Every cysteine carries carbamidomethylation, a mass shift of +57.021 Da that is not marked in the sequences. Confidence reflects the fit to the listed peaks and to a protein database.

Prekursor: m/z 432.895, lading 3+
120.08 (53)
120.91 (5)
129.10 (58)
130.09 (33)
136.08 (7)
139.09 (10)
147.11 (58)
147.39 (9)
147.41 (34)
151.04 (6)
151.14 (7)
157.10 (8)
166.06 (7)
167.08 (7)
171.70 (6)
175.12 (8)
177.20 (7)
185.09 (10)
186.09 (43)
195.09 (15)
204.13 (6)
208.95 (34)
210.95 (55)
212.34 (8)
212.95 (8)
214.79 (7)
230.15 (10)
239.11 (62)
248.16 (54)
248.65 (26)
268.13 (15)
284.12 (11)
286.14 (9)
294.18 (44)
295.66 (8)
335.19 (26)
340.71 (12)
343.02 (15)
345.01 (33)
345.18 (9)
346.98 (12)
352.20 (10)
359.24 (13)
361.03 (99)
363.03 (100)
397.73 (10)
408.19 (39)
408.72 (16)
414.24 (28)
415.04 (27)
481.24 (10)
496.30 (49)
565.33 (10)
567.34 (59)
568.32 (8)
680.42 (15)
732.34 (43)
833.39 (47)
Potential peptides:
1. THLEHNTAVFK (99%)
Chemical formula: C58H89N17O17
Monoisotopic mass: 1295.6622 Da
Matched intensity: 34%
Cleavages seen: 7 of 10
Precursor neutral mass: 1295.663 Da
Assignments: {"immonium F": 120.08, "y1-H2O": 129.10, "y1-NH3": 130.09, "y1": 147.11, "b2": 239.11, "y2": 294.18, "b3": 352.20, "b7-H2O++": 408.19, "y7++": 408.72, "b4": 481.24, "y5": 565.33, "b6": 732.34, "b7": 833.39}

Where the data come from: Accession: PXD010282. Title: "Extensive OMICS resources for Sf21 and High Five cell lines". Species in the dataset: Spodoptera frugiperda and Trichoplusia ni. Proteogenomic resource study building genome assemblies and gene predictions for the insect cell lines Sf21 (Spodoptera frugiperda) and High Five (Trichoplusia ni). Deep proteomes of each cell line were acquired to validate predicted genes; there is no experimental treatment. Sample details: strain: High Five; material: cells; extract: tryptic peptides, high pH reversed-phase prefractionated; method: MaxQuant Andromeda peak list, HCD FTMS. The digesting enzyme was trypsin. Note that fragments of known charge are reported as if singly charged.